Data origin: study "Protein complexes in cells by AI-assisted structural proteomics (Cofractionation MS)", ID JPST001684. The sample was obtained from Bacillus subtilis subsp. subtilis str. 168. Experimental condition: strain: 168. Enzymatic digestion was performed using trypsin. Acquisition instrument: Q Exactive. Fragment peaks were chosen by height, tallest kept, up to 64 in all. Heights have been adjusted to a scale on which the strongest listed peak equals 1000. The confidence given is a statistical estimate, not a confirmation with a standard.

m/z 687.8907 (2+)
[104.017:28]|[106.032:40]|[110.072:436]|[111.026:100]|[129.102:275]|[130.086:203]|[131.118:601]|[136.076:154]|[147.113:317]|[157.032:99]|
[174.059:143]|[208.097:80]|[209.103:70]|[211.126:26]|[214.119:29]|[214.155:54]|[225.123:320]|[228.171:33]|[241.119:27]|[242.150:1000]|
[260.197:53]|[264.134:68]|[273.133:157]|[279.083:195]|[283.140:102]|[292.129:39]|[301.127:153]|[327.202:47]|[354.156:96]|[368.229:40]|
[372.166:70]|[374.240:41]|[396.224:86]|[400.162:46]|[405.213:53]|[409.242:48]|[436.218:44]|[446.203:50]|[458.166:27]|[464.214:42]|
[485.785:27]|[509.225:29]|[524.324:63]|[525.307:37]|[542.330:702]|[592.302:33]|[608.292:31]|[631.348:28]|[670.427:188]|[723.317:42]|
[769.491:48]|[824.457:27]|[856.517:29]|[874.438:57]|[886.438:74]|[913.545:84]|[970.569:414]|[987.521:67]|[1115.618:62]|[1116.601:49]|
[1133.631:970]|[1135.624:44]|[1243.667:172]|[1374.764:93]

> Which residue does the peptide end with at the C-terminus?
Lysine (K).

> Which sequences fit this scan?
* IQYGGSVKPANIK (99%)

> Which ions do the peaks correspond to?
147.11,y1
260.20,y2
374.24,y3
542.33,y5
670.43,y6
769.49,y7
913.55,y9
970.57,y10
485.79,y10++
1133.63,y11
631.35,y12++
242.15,b2
405.21,b3
129.10,y1-H2O
130.09,y1-NH3
525.31,y5-NH3
327.20,y6-NH3++
1115.62,y11-H2O
1116.60,y11-NH3
225.12,b2-NH3
214.16,a2
228.17,int(VK)
264.13,int(QY-CO)
283.14,int(PAN)
292.13,int(QY)
396.22,int(PANI)
136.08,imm. Y

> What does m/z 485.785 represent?
The peak at m/z 485.785 is assigned to y10++, which represents the last 10 residues (GGSVKPANIK), charge 2+.

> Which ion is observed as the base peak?
At m/z 242.150: b2, corresponding to the first 2 residues (IQ), charge 1+.

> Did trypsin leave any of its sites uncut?
None present.

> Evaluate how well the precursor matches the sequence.
m/z (calc) = 687.8906; error = +0.1 ppm.